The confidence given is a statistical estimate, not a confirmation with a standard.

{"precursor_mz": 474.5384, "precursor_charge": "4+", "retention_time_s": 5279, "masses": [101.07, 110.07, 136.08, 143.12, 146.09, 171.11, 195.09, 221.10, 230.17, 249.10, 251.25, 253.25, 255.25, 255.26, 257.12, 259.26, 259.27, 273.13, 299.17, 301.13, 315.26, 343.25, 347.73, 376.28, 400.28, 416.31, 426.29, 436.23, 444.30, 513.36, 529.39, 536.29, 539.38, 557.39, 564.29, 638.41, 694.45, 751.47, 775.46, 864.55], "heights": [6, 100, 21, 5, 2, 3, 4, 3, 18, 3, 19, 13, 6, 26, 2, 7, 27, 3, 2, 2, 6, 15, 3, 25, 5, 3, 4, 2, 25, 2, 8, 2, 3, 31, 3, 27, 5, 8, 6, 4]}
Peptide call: (tmt)-LTLHGLQQHYVK(tmt)
Certainty: secure, 99%
Calculated monoisotopic mass: 1894.1194 Da
Backbone bonds with an ion: 9 of 11
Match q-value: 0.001
Protein: RNA helicase (MGAL_10B028600, A0A8B6HFM6)
Neutral mass: 1894.124 Da
Fragment matches: Q immonium = 101.07; H immonium = 110.07; Y immonium = 136.08; int. GL-CO = 143.12; int. GL = 171.11; int. HG = 195.09; tag ion = 230.17; int. QQ = 257.12; int. HY-CO = 273.13; int. GLQ = 299.17; int. HY = 301.13; a1 = 315.26; b1 = 343.25; b4²⁺ = 347.73; y1 = 376.28; a2 = 416.31; b2-H2O = 426.29; int. HGLQ = 436.23; b2 = 444.30; a3 = 529.39; b3-H2O = 539.38; b3 = 557.39; y3 = 638.41; b4 = 694.45; b5 = 751.47; y4 = 775.46; b6 = 864.55

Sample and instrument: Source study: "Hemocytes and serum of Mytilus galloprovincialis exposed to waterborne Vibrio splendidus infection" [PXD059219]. This sample is of Mytilus galloprovincialis origin. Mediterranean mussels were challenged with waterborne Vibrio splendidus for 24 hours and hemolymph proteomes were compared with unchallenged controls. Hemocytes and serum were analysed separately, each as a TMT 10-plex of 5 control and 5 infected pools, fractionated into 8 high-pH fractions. Hemolymph pools centrifuged into hemocytes and serum; urea/thiourea/CHAPS lysis, acetone precipitation, TCEP/IAA, trypsin digestion; TMT-10plex labelling (5 control, 5 infected), high-pH reversed-phase fractionation into 8 fractions; nanoLC-MS/MS on LTQ-Orbitrap Elite. Recorded for this sample: run type: fraction series; material: hemocytes; tmt mix: 5 control and 5 Vibrio splendidus infected pools; fraction: high pH fraction 8. Proteins were proteolysed with trypsin. What were the spectra measured on? LTQ Orbitrap Elite.